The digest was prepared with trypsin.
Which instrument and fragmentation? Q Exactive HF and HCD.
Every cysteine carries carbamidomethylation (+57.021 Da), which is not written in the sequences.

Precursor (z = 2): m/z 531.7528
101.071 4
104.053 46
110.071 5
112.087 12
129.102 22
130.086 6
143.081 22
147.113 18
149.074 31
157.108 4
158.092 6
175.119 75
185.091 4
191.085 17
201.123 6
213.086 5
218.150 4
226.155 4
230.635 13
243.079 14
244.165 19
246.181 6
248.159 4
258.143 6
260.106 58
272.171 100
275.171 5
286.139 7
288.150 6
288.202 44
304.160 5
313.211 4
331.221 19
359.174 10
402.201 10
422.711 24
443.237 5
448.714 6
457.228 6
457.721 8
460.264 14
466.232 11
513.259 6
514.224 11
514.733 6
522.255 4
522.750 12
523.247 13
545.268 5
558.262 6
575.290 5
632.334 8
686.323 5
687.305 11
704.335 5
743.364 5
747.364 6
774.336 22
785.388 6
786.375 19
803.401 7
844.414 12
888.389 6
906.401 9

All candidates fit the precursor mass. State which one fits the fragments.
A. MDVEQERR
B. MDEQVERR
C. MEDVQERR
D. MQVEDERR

Answer: D, MQVEDERR. Matched fragment ions of the b and y series: 5 for A, 5 for B, 5 for C and 12 for D.

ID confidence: 99%
Ions assigned: {"imm. Q": 101.07, "imm. M": 104.05, "imm. R-NH3": 112.09, "y1-H2O": 157.11, "y1-NH3": 158.09, "y1": 175.12, "b2-NH3": 243.08, "b2": 260.11, "y4 2+": 288.15, "y2-H2O": 313.21, "y2": 331.22, "b3": 359.17, "y6 2+": 402.20, "y3-NH3": 443.24, "y7-H2O 2+": 457.23, "y7-NH3 2+": 457.72, "y3": 460.26, "y7 2+": 466.23, "precursor-H2O 2+": 522.75, "precursor-NH3 2+": 523.25, "y4-NH3": 558.26, "y4": 575.29, "y5-H2O": 686.32, "y5-NH3": 687.31, "y5": 704.34, "y6-H2O": 785.39, "y6-NH3": 786.38, "y6": 803.40, "b7": 888.39}